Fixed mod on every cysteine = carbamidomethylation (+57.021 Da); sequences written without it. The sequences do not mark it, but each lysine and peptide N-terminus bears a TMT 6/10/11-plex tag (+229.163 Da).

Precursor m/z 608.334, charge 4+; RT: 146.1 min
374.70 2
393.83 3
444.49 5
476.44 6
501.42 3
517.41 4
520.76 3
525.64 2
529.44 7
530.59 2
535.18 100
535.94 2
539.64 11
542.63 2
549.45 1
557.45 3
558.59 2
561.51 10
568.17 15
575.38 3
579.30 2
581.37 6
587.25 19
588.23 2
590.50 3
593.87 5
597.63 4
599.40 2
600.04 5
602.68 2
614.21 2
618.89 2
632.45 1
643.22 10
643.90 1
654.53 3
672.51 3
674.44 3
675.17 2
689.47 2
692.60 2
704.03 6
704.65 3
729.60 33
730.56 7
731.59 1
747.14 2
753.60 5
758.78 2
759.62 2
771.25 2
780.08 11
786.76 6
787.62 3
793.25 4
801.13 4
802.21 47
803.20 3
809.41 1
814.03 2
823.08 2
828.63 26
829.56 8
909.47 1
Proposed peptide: TLLGDVPVVADPTVPNVTVTR plus a calcium ion in place of two protons (+37.947 Da), site not determined (confidence 90%)
Protein: Rho GDP-dissociation inhibitor 2 (Arhgdib, Q61599)
Protein's organism: Mus musculus
Neutral mass: 2429.307 Da
Marked peaks:
y15++: 802.21
b5: 729.60
b6: 828.63
b3-H2O: 539.64
b6 13C: 829.56
b5 13C: 730.56
y4: 476.44
y13++: 704.03
b2: 444.49
y14++: 753.60
y12++: 654.53
b11++: 674.44
y6-NH3: 672.51
b14++: 823.08

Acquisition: Species of origin: Mus musculus. Conditions of this sample: strain: Diversity Outbred; material: heart; mixed in run: 10 mice of ages 6, 12 and 18 months, both sexes. The enzyme used for digestion was trypsin. The instrument in this experiment was Orbitrap Fusion; ions were fragmented by CID. Low-resolution MS/MS; allow 0.5 m/z on fragment masses.